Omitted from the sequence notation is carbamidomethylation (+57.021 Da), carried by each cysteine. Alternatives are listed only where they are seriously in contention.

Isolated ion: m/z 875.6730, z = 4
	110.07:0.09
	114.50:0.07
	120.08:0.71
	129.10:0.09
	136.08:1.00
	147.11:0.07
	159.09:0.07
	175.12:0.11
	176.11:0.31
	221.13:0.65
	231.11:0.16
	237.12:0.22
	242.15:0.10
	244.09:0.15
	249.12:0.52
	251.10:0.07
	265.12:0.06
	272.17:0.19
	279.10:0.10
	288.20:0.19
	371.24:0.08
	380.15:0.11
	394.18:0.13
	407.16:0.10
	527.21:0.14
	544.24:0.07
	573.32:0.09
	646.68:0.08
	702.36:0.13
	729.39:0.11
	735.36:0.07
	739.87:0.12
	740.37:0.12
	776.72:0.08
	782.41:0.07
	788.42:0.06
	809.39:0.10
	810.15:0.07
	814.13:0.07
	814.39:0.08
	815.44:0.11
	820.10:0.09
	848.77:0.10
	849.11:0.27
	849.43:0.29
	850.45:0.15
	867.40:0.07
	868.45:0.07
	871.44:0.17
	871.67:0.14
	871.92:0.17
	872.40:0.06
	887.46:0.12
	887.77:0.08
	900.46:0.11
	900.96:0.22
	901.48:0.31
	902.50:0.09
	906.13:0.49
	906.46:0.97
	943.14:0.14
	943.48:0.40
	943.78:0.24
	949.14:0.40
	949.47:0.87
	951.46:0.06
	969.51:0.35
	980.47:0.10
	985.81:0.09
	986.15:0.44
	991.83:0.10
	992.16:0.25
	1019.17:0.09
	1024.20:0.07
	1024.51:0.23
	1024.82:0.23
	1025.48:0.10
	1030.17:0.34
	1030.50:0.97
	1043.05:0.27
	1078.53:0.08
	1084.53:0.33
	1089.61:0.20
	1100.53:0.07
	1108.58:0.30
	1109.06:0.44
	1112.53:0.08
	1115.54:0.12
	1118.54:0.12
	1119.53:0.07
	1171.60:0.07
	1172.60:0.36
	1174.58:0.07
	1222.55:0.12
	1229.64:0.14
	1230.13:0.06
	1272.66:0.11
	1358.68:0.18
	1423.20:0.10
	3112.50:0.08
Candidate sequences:
1) FTYDQEGDSLQMFHTLERPDQGFQIVELR (0.99)
Chemical formula: C155H231N41O50S | Theoretical neutral mass: 3498.6514 Da | Mass error: +3.3 ppm | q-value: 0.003 | Protein match: Sad1 and UNC84 domain containing 1 (Sun1, A0A8I6A5F2) | Protein positions: 892-920 | Stretches of unproven order: F1-T2, G7-D8, S9-L10, H14-T15, L16-E17, R18-D20, Q21-E27
Peak assignments:
y1 175.12
y2 288.20
y9 1089.61
y12^2 729.39
y14^2 850.45
y16^2 969.51
y16^3 646.68
y17^2 1043.05
y18^2 1108.58
y19^2 1172.60
y21^2 1272.66
y21^3 848.77
y23^2 1358.68
y23^3 906.13
y24^2 1423.20
y24^3 949.14
y25^3 991.83
y26^3 1030.17
y27^3 1084.53
b2 249.12
b4 527.21
b2-H2O 231.11
b3-H2O 394.18
a2 221.13
int(TYD) 380.15
int(YDQ) 407.16
imm. H 110.07
imm. F 120.08
imm. Y 136.08
y21^3 isotope 849.11
y23^3 isotope 906.46
y24^3 isotope 949.47
y25^3 isotope 992.16
y26^3 isotope 1030.50

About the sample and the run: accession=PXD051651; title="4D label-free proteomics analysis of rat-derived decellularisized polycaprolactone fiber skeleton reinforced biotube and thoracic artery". Species of origin: Rattus norvegicus. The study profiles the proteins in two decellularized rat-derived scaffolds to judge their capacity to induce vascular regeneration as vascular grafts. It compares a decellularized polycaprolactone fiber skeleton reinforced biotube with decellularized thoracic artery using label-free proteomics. Experimental condition: material: decellularized polycaprolactone fiber reinforced biotube. The sample was digested using trypsin. The spectra come from Orbitrap Fusion, and fragmentation was by HCD.